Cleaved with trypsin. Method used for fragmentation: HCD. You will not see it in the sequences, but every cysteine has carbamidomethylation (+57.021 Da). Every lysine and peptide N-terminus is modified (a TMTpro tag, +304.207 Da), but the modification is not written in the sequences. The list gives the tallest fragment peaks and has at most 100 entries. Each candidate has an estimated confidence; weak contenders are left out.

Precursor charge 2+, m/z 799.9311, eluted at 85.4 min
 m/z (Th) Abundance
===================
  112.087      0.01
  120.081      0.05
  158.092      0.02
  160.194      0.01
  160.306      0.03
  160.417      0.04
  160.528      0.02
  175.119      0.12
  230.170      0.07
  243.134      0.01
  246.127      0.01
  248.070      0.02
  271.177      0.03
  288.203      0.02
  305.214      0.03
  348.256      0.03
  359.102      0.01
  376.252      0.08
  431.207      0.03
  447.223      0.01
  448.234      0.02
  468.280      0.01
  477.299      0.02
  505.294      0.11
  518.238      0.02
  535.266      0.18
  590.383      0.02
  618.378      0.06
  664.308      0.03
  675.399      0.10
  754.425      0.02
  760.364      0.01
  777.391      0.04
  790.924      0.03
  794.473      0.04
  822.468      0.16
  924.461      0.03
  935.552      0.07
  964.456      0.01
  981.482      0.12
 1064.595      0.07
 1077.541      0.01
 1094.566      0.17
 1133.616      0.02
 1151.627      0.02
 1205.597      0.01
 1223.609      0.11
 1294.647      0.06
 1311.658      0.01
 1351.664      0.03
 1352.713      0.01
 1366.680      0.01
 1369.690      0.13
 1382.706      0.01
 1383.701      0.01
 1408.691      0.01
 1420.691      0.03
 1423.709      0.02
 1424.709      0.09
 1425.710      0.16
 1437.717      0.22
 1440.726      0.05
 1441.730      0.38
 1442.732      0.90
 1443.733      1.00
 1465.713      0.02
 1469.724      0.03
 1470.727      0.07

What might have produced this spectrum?
  AELGFLESCLR (near certain)

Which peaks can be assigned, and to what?
535.266 is y4 | 1094.566 is y9 | 822.468 is b5 | 175.119 is y1 | 981.482 is y8 | 1223.609 is y10 | 505.294 is b2 | 675.399 is b4 | 376.252 is b1 | 935.552 is b6 | 1064.595 is b7 | 618.378 is b3 | 120.081 is immonium F | 777.391 is y6 | 794.473 is a5 | 790.924 is parent-H2O 2+ | 348.256 is a1 | 271.177 is y2-NH3 | 924.461 is y7 | 305.214 is cleaved tag | 664.308 is y5 | 431.207 is y3-NH3 | 518.238 is y4-NH3 | 158.092 is y1-NH3 | 1151.627 is b8 | 477.299 is a2 | 288.203 is y2 | 448.234 is y3 | 590.383 is a3 | 1133.616 is b8-H2O | 1205.597 is y10-H2O | 964.456 is y8-NH3 | 1311.658 is b9 | 112.087 is immonium R-NH3 | 447.223 is int. ELGF | 760.364 is y6-NH3 | 1077.541 is y9-NH3

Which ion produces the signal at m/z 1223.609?
Assignment for m/z 1223.609: y10, i.e. the last 10 residues (ELGFLESCLR), charge 1+.

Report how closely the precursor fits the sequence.
Since the calculated m/z is 799.9302, the error works out to +1.1 ppm.

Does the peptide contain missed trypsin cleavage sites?
Missed cleavages: none.